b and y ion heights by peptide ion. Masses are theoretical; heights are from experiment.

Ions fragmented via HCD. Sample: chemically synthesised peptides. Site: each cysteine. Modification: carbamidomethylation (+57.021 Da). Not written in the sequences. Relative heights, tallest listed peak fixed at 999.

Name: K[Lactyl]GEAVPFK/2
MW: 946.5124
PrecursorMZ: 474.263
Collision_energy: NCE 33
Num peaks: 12
147.113 559 y1
258.145 159 b2
294.181 231 y2
387.187 229 b3
391.234 999 y3
458.225 201 b4
490.302 66 y4
557.293 91 b5
561.340 52 y5
654.346 11 b6
690.382 65 y6
747.404 267 y7

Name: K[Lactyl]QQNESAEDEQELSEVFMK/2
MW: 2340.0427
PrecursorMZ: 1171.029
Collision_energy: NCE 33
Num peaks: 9
147.113 379 y1
278.153 415 y2
329.182 999 b2
425.222 619 y3
457.241 275 b3
524.290 420 y4
740.365 274 y6
853.449 162 y7
1239.593 181 y10

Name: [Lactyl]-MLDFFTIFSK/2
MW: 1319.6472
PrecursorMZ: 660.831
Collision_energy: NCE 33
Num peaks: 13
147.113 351 y1
204.069 817 b1
234.145 443 y2
317.153 442 b2
381.213 999 y3
432.180 483 b3
494.297 360 y4
579.248 116 b4
595.345 534 y5
742.413 537 y6
889.482 416 y7
1004.509 701 y8
1117.593 200 y9

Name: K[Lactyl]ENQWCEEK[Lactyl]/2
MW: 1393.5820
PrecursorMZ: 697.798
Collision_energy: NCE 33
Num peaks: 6
219.134 999 y1
330.166 863 b2
348.177 194 y2
444.209 156 b3
572.267 440 b4
758.347 163 b5

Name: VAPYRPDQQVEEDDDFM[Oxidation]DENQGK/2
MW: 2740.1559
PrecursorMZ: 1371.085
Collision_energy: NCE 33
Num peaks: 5
446.236 317 y4
799.410 999 b7
1527.707 337 b13
1642.734 343 b14
1757.761 440 b15

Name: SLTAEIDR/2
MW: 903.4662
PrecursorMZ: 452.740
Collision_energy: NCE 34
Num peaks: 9
175.119 412 y1
201.123 274 b2
290.146 68 y2
302.158 9 y5²⁺
302.171 51 b3
403.230 221 y3
532.273 367 y4
603.310 438 y5
704.357 999 y6

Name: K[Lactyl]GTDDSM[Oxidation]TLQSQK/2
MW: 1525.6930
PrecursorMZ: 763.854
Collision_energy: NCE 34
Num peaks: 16
147.113 464 y1
258.145 963 b2
275.171 191 y2
359.193 511 b3
362.203 999 y3
474.219 202 b4
490.262 664 y4
589.246 183 b5
603.346 265 y5
704.394 349 y6
851.429 148 y7
938.461 350 y8
1053.488 196 y9
1168.515 356 y10
1269.563 209 y11
1326.584 389 y12

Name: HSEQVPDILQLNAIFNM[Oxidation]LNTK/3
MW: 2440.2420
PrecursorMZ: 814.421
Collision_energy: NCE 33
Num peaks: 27
147.113 187 y1
181.605 91 y3²⁺
225.098 99 b2
248.160 132 y2
354.141 65 b3
362.203 178 y3
397.177 21 b7²⁺
453.719 110 b8²⁺
475.287 137 y4
482.199 224 b4
510.261 112 b9²⁺
574.291 36 b10²⁺
581.268 999 b5
622.323 76 y5
630.833 29 b11²⁺
723.373 110 b13²⁺
736.366 182 y6
793.348 563 b7
883.434 394 y7
906.432 699 b8
996.518 173 y8
1019.516 288 b9
1067.555 115 y9
1147.574 253 b10
1181.598 167 y10
1260.658 46 b11
1294.682 82 y11

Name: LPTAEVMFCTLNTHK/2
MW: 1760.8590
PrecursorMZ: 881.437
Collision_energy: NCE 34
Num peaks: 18
147.113 999 y1
211.144 368 b2
284.172 177 y2
312.192 236 b3
383.229 156 b4
385.219 197 y3
499.262 319 y4
512.271 327 b5
612.346 171 y5
713.394 121 y6
824.895 271 y14²⁺
873.425 350 y7
1020.493 547 y8
1151.534 915 y9
1250.602 596 y10
1379.645 369 y11
1450.682 339 y12
1551.729 390 y13

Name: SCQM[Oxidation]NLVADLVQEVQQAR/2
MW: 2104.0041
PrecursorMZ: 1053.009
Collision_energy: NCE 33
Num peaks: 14
175.119 171 y1
246.156 58 y2
374.215 85 y3
502.273 159 y4
601.342 151 y5
730.384 138 y6
858.443 279 y7
957.511 208 y8
1070.595 331 y9
1185.622 357 y10
1256.659 999 y11
1355.728 619 y12
1468.812 146 y13
1582.855 137 y14

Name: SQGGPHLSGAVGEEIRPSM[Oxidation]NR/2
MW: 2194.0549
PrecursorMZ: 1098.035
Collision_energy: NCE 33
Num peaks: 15
175.119 836 y1
564.253 746 b6
620.282 483 y5
677.337 852 b7
764.369 611 b8
889.467 321 y7
892.427 418 b10
933.468 255 y17²⁺
991.496 429 b11
1048.517 820 b12
1177.560 408 b13
1306.602 999 b14
1419.686 278 b15
1518.733 201 y14
1575.787 682 b16

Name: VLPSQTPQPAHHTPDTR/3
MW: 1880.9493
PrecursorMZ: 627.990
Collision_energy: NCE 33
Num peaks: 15
175.119 120 y1
213.160 144 b2
276.167 999 y2
488.246 162 y4
516.255 259 y9²⁺
589.294 111 y5
628.810 516 y11²⁺
679.334 241 y12²⁺
726.353 227 y6
743.363 126 y13²⁺
786.879 452 y14²⁺
835.406 360 y15²⁺
863.412 95 y7
1031.502 284 y9
1256.613 209 y11

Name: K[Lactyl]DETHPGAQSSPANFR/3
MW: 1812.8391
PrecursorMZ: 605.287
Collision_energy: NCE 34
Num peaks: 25
175.119 406 y1
302.664 272 y5²⁺
316.150 207 b2
322.187 63 y2
346.180 70 y6²⁺
419.190 181 b7²⁺
436.230 93 y3
445.193 86 b3
454.709 77 b8²⁺
507.267 116 y4
518.738 179 b9²⁺
546.241 138 b4
566.281 307 y11²⁺
604.320 999 y5
634.810 111 y12²⁺
683.299 226 b5
691.352 231 y6
749.855 67 y14²⁺
778.384 585 y7
807.369 181 y15²⁺
906.443 165 y8
908.411 107 b8
977.480 131 y9
1034.501 188 y10
1131.554 711 y11